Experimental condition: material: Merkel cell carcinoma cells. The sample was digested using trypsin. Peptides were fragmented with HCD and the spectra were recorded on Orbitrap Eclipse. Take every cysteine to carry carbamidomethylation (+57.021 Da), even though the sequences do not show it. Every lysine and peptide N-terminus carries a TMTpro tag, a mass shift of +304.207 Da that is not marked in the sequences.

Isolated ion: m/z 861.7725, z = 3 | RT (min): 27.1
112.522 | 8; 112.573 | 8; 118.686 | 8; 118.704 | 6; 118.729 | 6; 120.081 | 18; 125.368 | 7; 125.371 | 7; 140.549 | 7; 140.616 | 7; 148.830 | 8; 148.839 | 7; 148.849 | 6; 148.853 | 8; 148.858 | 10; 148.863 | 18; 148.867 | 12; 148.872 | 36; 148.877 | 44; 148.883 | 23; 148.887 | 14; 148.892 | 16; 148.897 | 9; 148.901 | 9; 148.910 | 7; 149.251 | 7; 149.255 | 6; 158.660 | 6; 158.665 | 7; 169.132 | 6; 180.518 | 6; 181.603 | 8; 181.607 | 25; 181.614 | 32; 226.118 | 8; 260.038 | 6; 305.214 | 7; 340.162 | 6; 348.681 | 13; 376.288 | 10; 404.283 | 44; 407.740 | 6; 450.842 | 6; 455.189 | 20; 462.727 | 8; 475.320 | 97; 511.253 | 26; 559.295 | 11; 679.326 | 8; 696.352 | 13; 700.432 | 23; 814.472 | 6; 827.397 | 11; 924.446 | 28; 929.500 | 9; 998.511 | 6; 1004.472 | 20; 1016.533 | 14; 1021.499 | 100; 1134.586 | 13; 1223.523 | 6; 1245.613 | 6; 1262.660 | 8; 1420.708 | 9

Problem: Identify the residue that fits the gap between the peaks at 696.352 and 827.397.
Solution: The peaks are 131.045 apart, matching methionine (M) with residue mass 131.040.

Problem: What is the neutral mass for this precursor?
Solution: 2582.296 Da, found by subtracting 1.00728 from the m/z and multiplying the difference by 3.

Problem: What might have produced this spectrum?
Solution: VAPQNDSFGTQLPPMHQQQR (prob. 99%)

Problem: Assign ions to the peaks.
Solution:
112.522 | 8 ?; 112.573 | 8 ?; 118.686 | 8 ?; 118.704 | 6 ?; 118.729 | 6 ?; 120.081 | 18 imm F; 125.368 | 7 ?; 125.371 | 7 ?; 140.549 | 7 ?; 140.616 | 7 ?; 148.830 | 8 ?; 148.839 | 7 ?; 148.849 | 6 ?; 148.853 | 8 ?; 148.858 | 10 ?; 148.863 | 18 ?; 148.867 | 12 ?; 148.872 | 36 ?; 148.877 | 44 ?; 148.883 | 23 ?; 148.887 | 14 ?; 148.892 | 16 ?; 148.897 | 9 ?; 148.901 | 9 ?; 148.910 | 7 ?; 149.251 | 7 ?; 149.255 | 6 ?; 158.660 | 6 ?; 158.665 | 7 ?; 169.132 | 6 ?; 180.518 | 6 ?; 181.603 | 8 ?; 181.607 | 25 ?; 181.614 | 32 ?; 226.118 | 8 internal PQ; 260.038 | 6 ?; 305.214 | 7 cleaved tag; 340.162 | 6 internal PQN; 348.681 | 13 y5(2+); 376.288 | 10 a1; 404.283 | 44 b1; 407.740 | 6 ?; 450.842 | 6 ?; 455.189 | 20 internal PQND; 462.727 | 8 y7(2+); 475.320 | 97 b2; 511.253 | 26 y8(2+); 559.295 | 11 y4; 679.326 | 8 y5-NH3; 696.352 | 13 y5; 700.432 | 23 b4; 814.472 | 6 b5; 827.397 | 11 y6; 924.446 | 28 y7; 929.500 | 9 b6; 998.511 | 6 ?; 1004.472 | 20 y8-NH3; 1016.533 | 14 b7; 1021.499 | 100 y8; 1134.586 | 13 y9; 1223.523 | 6 ?; 1245.613 | 6 y10-NH3; 1262.660 | 8 ?; 1420.708 | 9 y12

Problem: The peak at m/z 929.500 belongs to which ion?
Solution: The signal at m/z 929.500 corresponds to b6, namely the first 6 residues (VAPQND), charge 1+.

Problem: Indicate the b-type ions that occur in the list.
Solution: b1, b2, b4, b5, b6 and b7.

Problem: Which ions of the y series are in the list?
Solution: y4, y5, y6, y7, y8, y9 and y12.